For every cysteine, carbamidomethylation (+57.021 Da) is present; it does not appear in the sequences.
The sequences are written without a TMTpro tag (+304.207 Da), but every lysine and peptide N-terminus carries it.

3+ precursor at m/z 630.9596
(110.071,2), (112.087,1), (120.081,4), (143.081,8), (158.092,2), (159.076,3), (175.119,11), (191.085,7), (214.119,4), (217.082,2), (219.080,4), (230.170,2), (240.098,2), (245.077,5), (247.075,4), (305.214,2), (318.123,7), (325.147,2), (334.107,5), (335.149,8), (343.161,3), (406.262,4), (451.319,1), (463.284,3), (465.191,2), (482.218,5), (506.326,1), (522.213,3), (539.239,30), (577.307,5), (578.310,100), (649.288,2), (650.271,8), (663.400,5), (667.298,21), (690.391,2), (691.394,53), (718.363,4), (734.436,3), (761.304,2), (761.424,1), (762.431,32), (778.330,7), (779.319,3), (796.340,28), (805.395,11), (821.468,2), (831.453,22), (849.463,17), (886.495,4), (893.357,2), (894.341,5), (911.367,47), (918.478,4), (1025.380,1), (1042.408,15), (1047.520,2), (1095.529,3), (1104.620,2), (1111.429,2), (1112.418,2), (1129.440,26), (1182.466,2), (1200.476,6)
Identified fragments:
175.119,y1 +R
335.149,y2 +C
482.218,y3 +F
539.239,y4 +G
667.298,y5 +Q
796.340,y6 +E
911.367,y7 +D
1042.408,y8 +M
1129.440,y9 +S
1200.476,y10 +A
406.262,b1 +T
463.284,b2 +G
578.310,b3 +D
691.394,b4 +I
762.431,b5 +A
849.463,b6 +S
1095.529,b8 +MD
158.092,y1-NH3
318.123,y2-NH3
465.191,y3-NH3
522.213,y4-NH3
650.271,y5-NH3
778.330,y6-H2O
779.319,y6-NH3
893.357,y7-H2O
894.341,y7-NH3
1025.380,y8-NH3
1111.429,y9-H2O
1112.418,y9-NH3
1182.466,y10-H2O
831.453,b6-H2O
663.400,a4
734.436,a5
821.468,a6
159.076,int(AS)
191.085,int(SM-CO)
217.082,int(DE-CO)
219.080,int(SM)
245.077,int(DE)
247.075,int(MD)
334.107,int(SMD)
112.087,Imm-R-NH3
120.081,Imm-F
305.214,whole tag
Assignment: TGDIASMDEQGFCR
How sure: 99%
Modified residues: only the fixed ones; Share of listed intensity explained: 89%; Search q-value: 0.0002; Neutral mass: 1889.857 Da; Residues whose order the peaks leave open: none

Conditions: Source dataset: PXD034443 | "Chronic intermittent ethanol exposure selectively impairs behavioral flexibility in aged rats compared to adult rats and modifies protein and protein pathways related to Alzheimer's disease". Biological source: Rattus norvegicus. Conditions of this sample: material: hippocampus; time: young adult (8 weeks old at start); tmt mix: ethanol gavage and water gavage rats; fraction: 12. The enzyme used for digestion was trypsin. The instrument was Q Exactive HF.